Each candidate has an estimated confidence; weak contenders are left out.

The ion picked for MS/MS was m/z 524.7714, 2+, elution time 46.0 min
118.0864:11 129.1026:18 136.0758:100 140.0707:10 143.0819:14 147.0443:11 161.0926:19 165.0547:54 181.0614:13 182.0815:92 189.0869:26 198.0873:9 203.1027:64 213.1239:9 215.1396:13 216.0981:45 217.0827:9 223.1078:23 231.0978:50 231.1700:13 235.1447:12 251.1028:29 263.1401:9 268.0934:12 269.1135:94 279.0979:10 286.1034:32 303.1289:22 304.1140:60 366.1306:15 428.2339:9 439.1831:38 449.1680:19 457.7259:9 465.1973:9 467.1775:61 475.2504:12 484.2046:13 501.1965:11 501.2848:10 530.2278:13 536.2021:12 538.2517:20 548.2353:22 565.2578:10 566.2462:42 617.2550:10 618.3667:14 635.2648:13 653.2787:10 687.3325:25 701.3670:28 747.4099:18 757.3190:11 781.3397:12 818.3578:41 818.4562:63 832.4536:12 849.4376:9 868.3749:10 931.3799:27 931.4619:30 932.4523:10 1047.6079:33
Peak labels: a2 203.1027; b2 231.0978; b8 931.4619; b6 687.3325; y6 747.4099; y5 618.3667; y2 231.1700; y1 118.0864; internal-KQML 501.2848
Best match: TEAEKQMLV
Conf.: 99%
Modifications: none; Share of listed intensity explained: 15%; Bond coverage: 6 of 8; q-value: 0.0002; Protein's organism: Homo sapiens; Measured neutral mass: 1047.528 Da
Looks chimeric with: TSDYVSQSY [z=2] - y1 182.0815; b2 189.0869; y2 269.1135; b3 304.1140; b4 467.1775; y4 484.2046; b5 566.2462; b6 653.2787; b7 781.3397; b8 868.3749

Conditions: Organism: Homo sapiens. Recorded for this sample: material: primary tumor tissue (large intestine); clinical group: mucinous adenocarcinoma; extract: HLA class I peptides (W6/32 immunoprecipitation). No protease step here; the peptides were measured undigested. Mass spectrometer used: Orbitrap Ascend.